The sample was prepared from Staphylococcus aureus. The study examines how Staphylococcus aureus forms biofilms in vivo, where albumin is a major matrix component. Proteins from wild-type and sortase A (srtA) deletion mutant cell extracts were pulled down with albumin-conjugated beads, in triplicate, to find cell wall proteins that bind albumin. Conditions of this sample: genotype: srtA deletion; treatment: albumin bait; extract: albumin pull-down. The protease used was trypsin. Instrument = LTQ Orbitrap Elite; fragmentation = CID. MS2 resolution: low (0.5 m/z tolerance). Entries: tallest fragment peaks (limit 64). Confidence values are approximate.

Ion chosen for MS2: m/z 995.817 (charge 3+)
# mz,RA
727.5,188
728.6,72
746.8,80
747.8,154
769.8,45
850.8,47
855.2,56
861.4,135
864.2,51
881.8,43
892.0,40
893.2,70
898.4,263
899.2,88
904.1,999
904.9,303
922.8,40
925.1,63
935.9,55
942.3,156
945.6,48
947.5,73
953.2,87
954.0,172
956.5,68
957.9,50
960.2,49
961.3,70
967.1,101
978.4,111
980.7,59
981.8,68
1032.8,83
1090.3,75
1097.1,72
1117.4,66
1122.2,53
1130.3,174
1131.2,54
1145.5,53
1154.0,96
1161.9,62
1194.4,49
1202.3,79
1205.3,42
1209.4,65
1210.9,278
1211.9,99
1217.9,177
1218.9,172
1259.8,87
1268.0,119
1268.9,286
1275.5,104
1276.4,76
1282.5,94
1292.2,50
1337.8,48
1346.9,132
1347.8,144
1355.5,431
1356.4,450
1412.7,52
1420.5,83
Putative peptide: YIC[+57.0215]ENQD[+14.0157]SISSKLKEC[+57.0215]C[+57.0215]EKPLLEK
Estimated confidence: 15%
Alternative assignments: YIC[+57.0215]ENQDSISSKLKEC[+57.0215]C[+57.0215]E[+14.0157]KPLLEK, probability 10%
Localization is not certain.
Explained peaks (top candidate): {"y6": 727.5, "y15++": 925.1, "y19++": 1154.0, "y20++ +N": 1210.9, "y21++ +E": 1275.5, "b18++": 1130.3, "b23++": 1420.5, "y22+++ or b22+++": 904.1, "y22++ or b22++": 1355.5, "y6 iso1": 728.6}